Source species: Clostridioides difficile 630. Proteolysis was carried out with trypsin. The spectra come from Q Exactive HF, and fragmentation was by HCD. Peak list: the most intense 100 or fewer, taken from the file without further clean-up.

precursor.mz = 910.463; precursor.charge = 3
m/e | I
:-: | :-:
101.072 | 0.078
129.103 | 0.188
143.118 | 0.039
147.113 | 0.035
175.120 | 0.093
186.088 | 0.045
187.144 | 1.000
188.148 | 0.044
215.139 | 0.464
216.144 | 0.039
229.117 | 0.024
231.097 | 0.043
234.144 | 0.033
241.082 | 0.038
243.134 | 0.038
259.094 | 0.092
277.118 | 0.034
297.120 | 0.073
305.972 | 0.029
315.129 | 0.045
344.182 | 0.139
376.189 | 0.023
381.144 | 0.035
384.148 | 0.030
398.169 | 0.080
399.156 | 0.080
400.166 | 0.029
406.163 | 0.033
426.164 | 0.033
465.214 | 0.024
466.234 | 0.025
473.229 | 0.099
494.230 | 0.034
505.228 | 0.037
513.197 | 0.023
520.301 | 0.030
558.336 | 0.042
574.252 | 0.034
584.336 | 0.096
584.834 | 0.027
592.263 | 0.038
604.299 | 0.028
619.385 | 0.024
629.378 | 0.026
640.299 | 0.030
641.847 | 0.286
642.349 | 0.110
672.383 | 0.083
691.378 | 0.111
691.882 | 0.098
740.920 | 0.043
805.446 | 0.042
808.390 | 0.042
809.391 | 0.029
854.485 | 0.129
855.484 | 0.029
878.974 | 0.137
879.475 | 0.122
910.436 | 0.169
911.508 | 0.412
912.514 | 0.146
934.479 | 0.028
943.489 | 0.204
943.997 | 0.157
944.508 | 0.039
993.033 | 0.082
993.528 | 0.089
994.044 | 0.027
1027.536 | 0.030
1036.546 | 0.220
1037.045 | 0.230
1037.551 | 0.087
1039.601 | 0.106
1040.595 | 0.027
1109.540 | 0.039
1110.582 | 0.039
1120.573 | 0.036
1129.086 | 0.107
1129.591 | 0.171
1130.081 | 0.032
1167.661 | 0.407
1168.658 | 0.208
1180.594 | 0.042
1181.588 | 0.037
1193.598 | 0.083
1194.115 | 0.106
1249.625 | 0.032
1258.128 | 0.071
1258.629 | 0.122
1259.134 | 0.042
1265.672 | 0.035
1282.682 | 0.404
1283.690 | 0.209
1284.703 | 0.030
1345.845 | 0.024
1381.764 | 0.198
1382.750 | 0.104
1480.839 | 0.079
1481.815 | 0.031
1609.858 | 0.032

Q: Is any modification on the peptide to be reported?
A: No, there is none to report.

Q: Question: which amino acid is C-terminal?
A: The residue is arginine (R).

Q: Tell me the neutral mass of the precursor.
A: 2728.367 Da, obtained as 3 × (m/z − 1.00728).

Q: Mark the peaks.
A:
y1: 175.120
y5: 558.336
y6: 629.378
y8: 854.485
y10: 1039.601
y10²⁺: 520.301
y12: 1167.661
y12²⁺: 584.336
y13: 1282.682
y13²⁺: 641.847
y14: 1381.764
y14²⁺: 691.378
y15: 1480.839
y15²⁺: 740.920
y16: 1609.858
y16²⁺: 805.446
y17²⁺: 878.974
y18²⁺: 943.489
y19²⁺: 993.033
y20²⁺: 1036.546
y22²⁺: 1129.086
y23²⁺: 1193.598
y24²⁺: 1258.128
b2: 215.139
b3: 344.182
b4: 473.229
y13-NH3: 1265.672
y18-H2O²⁺: 934.479
y20-H2O²⁺: 1027.536
y22-NH3²⁺: 1120.573
y24-NH3²⁺: 1249.625
b6-H2O: 640.299
a2: 187.144
int(GQ): 186.088
int(VE): 229.117
int(EE-CO): 231.097
int(EE-H2O): 241.082
int(LE): 243.134
int(EE): 259.094
int(EF): 277.118
int(EGQ-H2O): 297.120
int(EGQ): 315.129
int(VEF): 376.189
int(EFE): 406.163
int(VEFE): 505.228
imm(Q): 101.072
a2 M+1: 188.148
b2 M+1: 216.144
y12²⁺ M+1: 584.834
y13²⁺ M+1: 642.349
y14²⁺ M+1: 691.882
y8 M+1: 855.484
y17²⁺ M+1: 879.475
y18²⁺ M+1: 943.997
y19²⁺ M+1: 993.528
y20²⁺ M+1: 1037.045
y20²⁺ M+2: 1037.551
y22²⁺ M+1: 1129.591
y12 M+1: 1168.658
y24²⁺ M+1: 1258.629
y24²⁺ M+2: 1259.134
y13 M+1: 1283.690
y13 M+2: 1284.703

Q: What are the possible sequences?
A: TLEEGQSVEFEVVDGAKGPQAANVVR
ID confidence: 99%

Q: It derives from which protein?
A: Cold shock protein CspB (cspB, Q18BL9), residues 40 to 65.

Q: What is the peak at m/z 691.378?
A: It is y14²⁺ at m/z 691.378: the last 14 residues (VDGAKGPQAANVVR), charge 2+.